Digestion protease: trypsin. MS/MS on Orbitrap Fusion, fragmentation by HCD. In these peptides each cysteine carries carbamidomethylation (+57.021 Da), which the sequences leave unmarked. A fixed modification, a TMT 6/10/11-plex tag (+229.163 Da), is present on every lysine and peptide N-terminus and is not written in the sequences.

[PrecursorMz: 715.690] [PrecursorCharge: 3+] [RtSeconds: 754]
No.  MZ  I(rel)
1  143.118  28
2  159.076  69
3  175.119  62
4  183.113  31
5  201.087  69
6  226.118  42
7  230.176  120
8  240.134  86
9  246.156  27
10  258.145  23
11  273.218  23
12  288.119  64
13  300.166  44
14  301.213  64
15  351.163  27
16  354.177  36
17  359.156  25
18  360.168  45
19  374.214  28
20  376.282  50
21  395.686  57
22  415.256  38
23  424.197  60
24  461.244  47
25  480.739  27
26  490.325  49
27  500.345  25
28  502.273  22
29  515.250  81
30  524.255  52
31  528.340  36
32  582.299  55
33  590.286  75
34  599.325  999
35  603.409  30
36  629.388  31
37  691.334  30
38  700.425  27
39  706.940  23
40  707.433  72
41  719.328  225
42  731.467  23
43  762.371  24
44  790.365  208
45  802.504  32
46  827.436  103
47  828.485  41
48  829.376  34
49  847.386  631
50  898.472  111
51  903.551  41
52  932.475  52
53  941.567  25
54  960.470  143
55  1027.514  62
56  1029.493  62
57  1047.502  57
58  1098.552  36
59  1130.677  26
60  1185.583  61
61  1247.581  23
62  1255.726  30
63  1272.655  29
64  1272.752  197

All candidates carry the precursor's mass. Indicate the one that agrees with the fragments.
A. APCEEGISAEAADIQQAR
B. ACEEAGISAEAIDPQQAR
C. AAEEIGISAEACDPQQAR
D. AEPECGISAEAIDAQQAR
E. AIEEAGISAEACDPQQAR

Answer: B, ACEEAGISAEAIDPQQAR. Ion types: b and y; matched: 5 for A, 18 for B, 6 for C, 5 for D and 6 for E.

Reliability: 99%
Marked peaks: y1+ at 175.119, y2+ at 246.156, y3+ at 374.214, y4+ at 502.273, y5+ at 599.325, y5++ at 300.166, y7+ at 827.436, y8+ at 898.472, y9+ at 1027.514, y10+ at 1098.552, y11+ at 1185.583, b3+ at 590.286, b4+ at 719.328, b5+ at 790.365, b6+ at 847.386, b7+ at 960.470, b8+ at 1047.502, b10+ at 1247.581, y5-NH3+ at 582.299, b6-H2O+ at 829.376, b8-H2O+ at 1029.493, a7+ at 932.475, internal SA at 159.076, internal EA at 201.087, internal PQ at 226.118, internal GIS-H2O at 240.134, internal GIS at 258.145, internal SAE at 288.119, internal PQQ at 354.177, internal SAEA at 359.156